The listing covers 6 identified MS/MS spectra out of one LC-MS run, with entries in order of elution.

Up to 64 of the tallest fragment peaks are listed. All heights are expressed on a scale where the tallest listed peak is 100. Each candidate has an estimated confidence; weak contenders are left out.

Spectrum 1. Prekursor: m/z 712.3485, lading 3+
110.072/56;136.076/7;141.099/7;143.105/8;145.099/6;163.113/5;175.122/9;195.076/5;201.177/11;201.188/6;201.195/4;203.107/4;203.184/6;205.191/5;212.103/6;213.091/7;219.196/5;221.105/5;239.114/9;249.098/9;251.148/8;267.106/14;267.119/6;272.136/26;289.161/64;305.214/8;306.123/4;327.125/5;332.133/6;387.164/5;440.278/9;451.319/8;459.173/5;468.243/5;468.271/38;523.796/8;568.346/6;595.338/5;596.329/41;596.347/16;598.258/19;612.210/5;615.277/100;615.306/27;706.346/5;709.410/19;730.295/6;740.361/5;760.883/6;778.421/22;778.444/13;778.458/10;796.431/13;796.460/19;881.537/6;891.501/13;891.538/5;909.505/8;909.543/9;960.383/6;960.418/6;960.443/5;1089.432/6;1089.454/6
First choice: [iTRAQ8plex]-YQLSIHETEDPNDNR, probability 0.99
Molecular formula: C83[13C]7H139N26[15N]O33
Identified fragments:
175.122 → y1
289.161 → y2
615.277 → y5
960.418 → y8
1089.454 → y9
468.271 → b1
596.329 → b2
709.410 → b3
796.460 → b4
909.543 → b5
523.796 → b6++
760.883 → b10++
272.136 → y2-NH3
387.164 → y3-NH3
598.258 → y5-NH3
778.444 → b4-H2O
891.538 → b5-H2O
440.278 → a1
568.346 → a2
881.537 → a5
706.346 → precursor-H2O+++
212.103 → internal PN
251.148 → internal IH
110.072 → imm. H
136.076 → imm. Y
305.214 → whole tag

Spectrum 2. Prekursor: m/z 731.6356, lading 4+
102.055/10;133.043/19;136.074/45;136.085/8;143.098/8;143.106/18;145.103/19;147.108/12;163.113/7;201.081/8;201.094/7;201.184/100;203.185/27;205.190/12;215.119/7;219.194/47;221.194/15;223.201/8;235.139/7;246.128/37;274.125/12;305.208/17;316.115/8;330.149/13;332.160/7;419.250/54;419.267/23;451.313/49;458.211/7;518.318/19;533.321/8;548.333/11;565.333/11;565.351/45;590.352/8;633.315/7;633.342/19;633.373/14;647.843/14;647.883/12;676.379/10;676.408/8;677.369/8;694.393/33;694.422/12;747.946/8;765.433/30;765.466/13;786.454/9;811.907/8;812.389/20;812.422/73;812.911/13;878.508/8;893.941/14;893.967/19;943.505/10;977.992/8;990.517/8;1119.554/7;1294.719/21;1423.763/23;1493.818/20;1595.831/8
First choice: [iTRAQ8plex]-NVDK[iTRAQ8plex]NDEAEYVC[Carbamidomethyl]IAENK[iTRAQ8plex], probability 0.99
Molecular formula: C104[13C]21H203N32[15N]3O42S
Identified fragments:
451.313 → y1
565.351 → y2
694.393 → y3
765.433 → y4
878.508 → y5
419.250 → b1
518.318 → b2
633.342 → b3
533.321 → b4++
590.352 → b5++
1294.719 → b6
1423.763 → b7
812.422 → b9++
893.967 → b10++
943.505 → b11++
548.333 → y2-NH3
676.379 → y3-H2O
677.369 → y3-NH3
102.055 → imm. E
133.043 → imm. C(cam)
136.074 → imm. Y
305.208 → whole tag

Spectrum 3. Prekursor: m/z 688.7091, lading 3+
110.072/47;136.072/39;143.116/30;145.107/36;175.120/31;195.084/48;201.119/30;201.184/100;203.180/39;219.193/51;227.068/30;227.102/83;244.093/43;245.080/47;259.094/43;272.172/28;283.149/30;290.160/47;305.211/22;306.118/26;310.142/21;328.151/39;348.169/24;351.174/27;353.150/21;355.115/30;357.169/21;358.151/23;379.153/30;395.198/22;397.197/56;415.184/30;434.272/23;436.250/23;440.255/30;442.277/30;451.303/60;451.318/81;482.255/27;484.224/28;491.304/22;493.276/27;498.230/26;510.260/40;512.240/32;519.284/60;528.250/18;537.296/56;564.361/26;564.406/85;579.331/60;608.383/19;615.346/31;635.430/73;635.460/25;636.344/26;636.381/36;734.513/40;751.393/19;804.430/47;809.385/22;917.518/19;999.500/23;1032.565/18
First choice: [iTRAQ8plex]-MTVPGLEDLPQHGLPR, probability 0.99
Molecular formula: C84[13C]7H150N25[15N]O26S
Identified fragments:
175.120 → y1
272.172 → y2
442.277 → y4
579.331 → y5
804.430 → y7
917.518 → y8
436.250 → b1
537.296 → b2
636.381 → b3
1032.565 → b7
519.284 → b2-H2O
608.383 → a3
110.072 → imm. H
305.211 → whole tag

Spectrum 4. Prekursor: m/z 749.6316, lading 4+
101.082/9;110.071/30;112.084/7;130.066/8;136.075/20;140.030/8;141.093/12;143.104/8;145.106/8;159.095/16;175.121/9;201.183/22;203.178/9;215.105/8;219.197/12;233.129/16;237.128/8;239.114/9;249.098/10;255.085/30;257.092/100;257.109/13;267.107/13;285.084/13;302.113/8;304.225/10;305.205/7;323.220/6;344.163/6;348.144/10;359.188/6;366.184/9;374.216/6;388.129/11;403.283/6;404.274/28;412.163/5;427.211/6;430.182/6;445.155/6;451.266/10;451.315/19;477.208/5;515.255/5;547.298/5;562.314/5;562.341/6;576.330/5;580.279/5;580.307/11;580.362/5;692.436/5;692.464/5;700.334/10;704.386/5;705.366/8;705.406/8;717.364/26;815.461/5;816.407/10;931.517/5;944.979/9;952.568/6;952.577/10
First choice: [iTRAQ8plex]-VWDLNMENRPVETYQVHEYLR, probability 0.90
Molecular formula: C127[13C]7H203N36[15N]O39S
Identified fragments:
175.121 → y1
451.266 → y3
580.307 → y4
717.364 → y5
359.188 → y5++
404.274 → b1
944.979 → b13++
700.334 → y5-NH3
110.071 → imm. H
136.075 → imm. Y
159.095 → imm. W

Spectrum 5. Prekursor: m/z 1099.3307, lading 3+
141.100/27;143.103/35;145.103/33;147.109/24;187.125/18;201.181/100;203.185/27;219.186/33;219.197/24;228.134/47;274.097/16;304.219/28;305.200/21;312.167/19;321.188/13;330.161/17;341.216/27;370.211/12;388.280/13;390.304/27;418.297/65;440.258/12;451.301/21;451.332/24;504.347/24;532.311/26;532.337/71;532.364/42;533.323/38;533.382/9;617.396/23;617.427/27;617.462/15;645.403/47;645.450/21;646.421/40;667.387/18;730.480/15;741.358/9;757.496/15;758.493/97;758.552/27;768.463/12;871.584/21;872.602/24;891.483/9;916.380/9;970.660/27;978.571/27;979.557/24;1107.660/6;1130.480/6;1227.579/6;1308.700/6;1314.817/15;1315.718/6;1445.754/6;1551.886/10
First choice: [iTRAQ8plex]-LNIIIVSEGAIDTQNK[iTRAQ8plex]PITSEK[iTRAQ8plex], probability 0.90
Molecular formula: C125[13C]21H251N36[15N]3O45
Identified fragments:
667.387 → y3
978.571 → y6
418.297 → b1
532.337 → b2
758.493 → b4
871.584 → b5
970.660 → b6
1314.817 → b10
390.304 → a1
504.347 → a2
617.427 → a3
341.216 → internal NII

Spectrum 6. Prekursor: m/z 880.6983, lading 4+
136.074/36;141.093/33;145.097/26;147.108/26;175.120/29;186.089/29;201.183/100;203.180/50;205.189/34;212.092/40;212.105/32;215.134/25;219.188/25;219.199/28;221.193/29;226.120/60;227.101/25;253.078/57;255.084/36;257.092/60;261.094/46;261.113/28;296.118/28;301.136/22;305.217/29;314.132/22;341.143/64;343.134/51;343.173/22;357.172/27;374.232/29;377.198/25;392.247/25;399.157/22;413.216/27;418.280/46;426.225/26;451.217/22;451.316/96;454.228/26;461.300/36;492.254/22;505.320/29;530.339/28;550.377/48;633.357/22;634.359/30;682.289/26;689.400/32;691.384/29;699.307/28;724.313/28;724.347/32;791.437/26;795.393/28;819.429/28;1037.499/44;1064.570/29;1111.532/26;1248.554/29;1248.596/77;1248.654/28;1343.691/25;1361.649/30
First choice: [iTRAQ8plex]-SLEGQMSPQVPNMLNEVIPENLAMTDTTR, probability 0.90
Molecular formula: C141[13C]7H247N40[15N]O51S3
Identified fragments:
175.120 → y1
1248.596 → y11
1361.649 → y12
795.393 → y14++
392.247 → b1
505.320 → b2
691.384 → b4
1343.691 → b10-H2O

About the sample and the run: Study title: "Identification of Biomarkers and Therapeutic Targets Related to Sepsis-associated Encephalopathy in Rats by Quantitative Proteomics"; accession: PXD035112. The sample is from Rattus norvegicus. The study looks for brain proteins altered in sepsis-associated encephalopathy in a rat model. Rats got cecal ligation and puncture (CLP) or sham surgery, whole brains were taken 24 h later, and pooled brain lysates from both groups were compared by isobaric-labelled quantitative proteomics. Recorded for this sample: strain: Sprague-Dawley; material: whole brain tissue; time: 24 h after surgery; mixed groups: cecal ligation and puncture sepsis and sham surgery. Cleaved with trypsin. Instrument: TripleTOF 5600.